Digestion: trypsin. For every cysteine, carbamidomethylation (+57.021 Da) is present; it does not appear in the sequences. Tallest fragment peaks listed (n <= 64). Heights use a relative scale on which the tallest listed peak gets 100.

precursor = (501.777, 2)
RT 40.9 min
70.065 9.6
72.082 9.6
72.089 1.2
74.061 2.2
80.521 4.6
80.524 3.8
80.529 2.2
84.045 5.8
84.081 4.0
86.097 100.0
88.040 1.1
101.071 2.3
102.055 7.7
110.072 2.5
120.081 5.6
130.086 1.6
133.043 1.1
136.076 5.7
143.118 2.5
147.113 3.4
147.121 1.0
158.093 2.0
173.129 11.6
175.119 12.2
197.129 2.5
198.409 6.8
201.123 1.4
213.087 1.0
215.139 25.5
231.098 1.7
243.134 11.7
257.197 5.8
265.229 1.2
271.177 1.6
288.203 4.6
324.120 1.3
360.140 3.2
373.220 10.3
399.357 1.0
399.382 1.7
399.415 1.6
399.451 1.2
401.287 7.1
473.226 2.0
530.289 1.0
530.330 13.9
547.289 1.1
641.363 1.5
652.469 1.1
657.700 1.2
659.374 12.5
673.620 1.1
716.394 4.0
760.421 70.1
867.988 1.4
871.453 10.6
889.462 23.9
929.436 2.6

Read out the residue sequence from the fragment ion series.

The precursor ion (m/z 501.777, charge 2+) has a neutral mass of 1001.539 Da.

y ions, from the C-terminus, starting at water plus a proton (19.018):
y1 175.119: +156.101 = R
y2 288.203: +113.084 = L/I
y3 401.287: +113.084 = L/I
y4 530.330: +129.043 = E
y5 659.374: +129.044 = E
y6 760.421: +101.047 = T
y7 889.462: +129.041 = E
Difference between MH+ and the last y ion: 113.08 = L/I

b series (read from the N-terminus; start 1.007, a proton):
b2 243.134: +242.127 = a mass that would fit E + L/I, or K + N
b4 473.226: +230.092 = a mass that would fit E + T, or M + V

It matches IETEELLR, which is 1001.539 Da by calculation. These steps cannot tell L from I.

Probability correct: 99%
Interpreted peaks:
Imm-T 74.061
Imm-E-H2O 84.045
Imm-L/I 86.097
Imm-E 102.055
y1-NH3 158.093
y1 175.119
internal-ET-H2O 213.087
a2 215.139
internal-ET 231.098
b2 243.134
y2-NH3 271.177
y2 288.203
internal-ETE 360.140
y3 401.287
b4 473.226
y4 530.330
y5-H2O 641.363
y5 659.374
y6 760.421
y7-H2O 871.453
y7 889.462